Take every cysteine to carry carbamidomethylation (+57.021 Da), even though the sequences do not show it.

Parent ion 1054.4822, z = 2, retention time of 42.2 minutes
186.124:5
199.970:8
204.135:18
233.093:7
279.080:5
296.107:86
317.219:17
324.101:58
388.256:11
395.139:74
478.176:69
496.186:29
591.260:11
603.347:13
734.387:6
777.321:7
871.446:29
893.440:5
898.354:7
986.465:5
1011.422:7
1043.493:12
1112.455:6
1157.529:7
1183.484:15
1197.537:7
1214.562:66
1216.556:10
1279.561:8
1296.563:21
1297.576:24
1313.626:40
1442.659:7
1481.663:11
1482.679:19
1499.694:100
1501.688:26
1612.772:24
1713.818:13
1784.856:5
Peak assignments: 204.135 is y2 +GK, 317.219 is y3 +L, 388.256 is y4 +A, 603.347 is y6 +NT, 734.387 is y7 +M, 871.446 is y8 +H, 986.465 is y9 +D, 1043.493 is y10 +G, 1157.529 is y11 +N, 1214.562 is y12 +G, 1313.626 is y13 +V, 1442.659 is y14 +E, 1499.694 is y15 +G, 1612.772 is y16 +I, 1713.818 is y17 +T, 1784.856 is y18 +A, 324.101 is b2 +CY, 395.139 is b3 +A, 496.186 is b4 +T, 186.124 is y2-18, 1197.537 is y12-17, 478.176 is b4-18, 591.260 is b5-18, 777.321 is b7-18, 296.107 is a2
Leading candidate: CYATIGEVGNGDHMNTALGK - 0.99
Mods: only the fixed ones
Elemental formula: C87H138N26O31S2
Calculated mass: 2106.9463 Da
Error: +1.7 ppm
From protein: Large ribosomal subunit protein uL2 (rplB, A0A0B7GXP4)
Protein positions: 188-207
Neutral mass: 2106.950 Da
Stretches of unproven order: C1-Y2, N15-T16, G19-K20

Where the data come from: Sample details: organism: Treponema phagedenis; material: cell pellet. Proteins were cut into peptides with trypsin. Instrument of acquisition: Q Exactive.